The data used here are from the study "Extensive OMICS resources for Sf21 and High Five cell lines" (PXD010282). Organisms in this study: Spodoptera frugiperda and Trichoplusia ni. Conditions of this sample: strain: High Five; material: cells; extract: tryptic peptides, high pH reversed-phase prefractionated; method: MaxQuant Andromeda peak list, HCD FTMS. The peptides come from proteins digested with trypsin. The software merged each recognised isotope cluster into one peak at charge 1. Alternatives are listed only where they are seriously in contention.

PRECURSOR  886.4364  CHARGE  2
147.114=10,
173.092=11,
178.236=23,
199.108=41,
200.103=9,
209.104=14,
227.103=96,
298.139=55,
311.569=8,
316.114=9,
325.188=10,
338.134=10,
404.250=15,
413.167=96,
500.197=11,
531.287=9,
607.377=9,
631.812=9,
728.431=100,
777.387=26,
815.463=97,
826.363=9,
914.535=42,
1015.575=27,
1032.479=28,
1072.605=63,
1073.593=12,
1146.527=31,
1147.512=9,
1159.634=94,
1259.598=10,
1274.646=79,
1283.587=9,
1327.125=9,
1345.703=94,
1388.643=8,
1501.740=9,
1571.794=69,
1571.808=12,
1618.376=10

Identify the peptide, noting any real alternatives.
AEPEADSGTVSPNLSAVK
Est. probability: 0.99
Other contenders: none

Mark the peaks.
- y1, 147.114
- y4, 404.250
- y7, 728.431
- y8, 815.463
- y9, 914.535
- y10, 1015.575
- y11, 1072.605
- y12, 1159.634
- y13, 1274.646
- y14, 1345.703
- y16, 1571.794
- b3, 298.139
- y16-H2O++, 777.387
- a2, 173.092
- internal-EP-CO, 199.108
- internal-EP, 227.103
- internal-EAD, 316.114
- internal-PNL, 325.188
- internal-PEAD, 413.167
- internal-PEADS, 500.197